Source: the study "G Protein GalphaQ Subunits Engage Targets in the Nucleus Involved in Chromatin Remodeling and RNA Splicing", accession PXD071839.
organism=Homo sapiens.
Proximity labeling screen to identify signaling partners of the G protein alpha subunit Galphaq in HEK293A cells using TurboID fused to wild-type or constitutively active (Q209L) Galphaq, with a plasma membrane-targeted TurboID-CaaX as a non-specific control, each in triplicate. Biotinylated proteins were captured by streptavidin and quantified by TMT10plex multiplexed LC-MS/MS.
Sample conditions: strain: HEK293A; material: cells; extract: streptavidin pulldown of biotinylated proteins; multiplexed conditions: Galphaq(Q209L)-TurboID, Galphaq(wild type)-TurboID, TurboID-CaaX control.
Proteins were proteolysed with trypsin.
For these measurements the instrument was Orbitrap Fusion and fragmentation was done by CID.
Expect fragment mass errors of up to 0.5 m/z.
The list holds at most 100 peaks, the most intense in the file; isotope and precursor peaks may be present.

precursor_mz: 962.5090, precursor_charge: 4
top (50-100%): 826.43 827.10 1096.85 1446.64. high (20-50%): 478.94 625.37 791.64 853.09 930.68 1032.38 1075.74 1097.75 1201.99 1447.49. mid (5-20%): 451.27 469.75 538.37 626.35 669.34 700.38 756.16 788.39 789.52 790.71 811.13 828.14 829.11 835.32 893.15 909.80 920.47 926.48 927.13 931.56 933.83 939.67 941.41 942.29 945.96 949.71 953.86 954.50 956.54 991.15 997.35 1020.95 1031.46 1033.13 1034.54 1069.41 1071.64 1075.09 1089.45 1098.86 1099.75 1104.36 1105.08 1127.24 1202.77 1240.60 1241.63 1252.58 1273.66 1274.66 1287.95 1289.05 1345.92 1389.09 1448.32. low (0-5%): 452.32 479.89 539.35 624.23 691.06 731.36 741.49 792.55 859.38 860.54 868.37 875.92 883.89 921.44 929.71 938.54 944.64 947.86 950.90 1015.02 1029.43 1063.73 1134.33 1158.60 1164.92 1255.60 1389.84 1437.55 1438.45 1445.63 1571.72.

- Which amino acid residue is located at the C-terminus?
  The residue is lysine (K).

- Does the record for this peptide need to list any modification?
  Modified: yes (a TMTpro tag on the N-terminus, a TMTpro tag on K7 and a TMTpro tag on K29).

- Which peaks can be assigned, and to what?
  y1+ +K[+304.2071] (451.27) | y2+ +S (538.37) | y3+ +S (625.37) | y4+ +Y (788.39) | y5+ +A (859.38) | y6+ +P (956.54) | y6++ (478.94) | y7+ +D (1071.64) | y8+ +S (1158.60) | y9+ +D (1273.66) | y11+ +TA (1445.63) | y14++ +EPI (893.15) | b10++ (826.43) | b15++ (1032.38) | b16++ +E (1096.85) | b18++ +PI (1201.99) | b19++ +T (1252.58) | b20++ +A (1287.95) | b22++ +DS (1389.09) | b23++ +D (1446.64) | y6-H2O+ (938.54) | y9-H2O+ (1255.60) | y1+ 13C (452.32) | y2+ 13C (539.35) | y3+ 13C (626.35) | y9+ 13C (1274.66)

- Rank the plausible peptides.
  [+304.2071]-IQVSSEK[+304.2071]EAAPDAGAEPITADSDPAYSSK[+304.2071] (99%)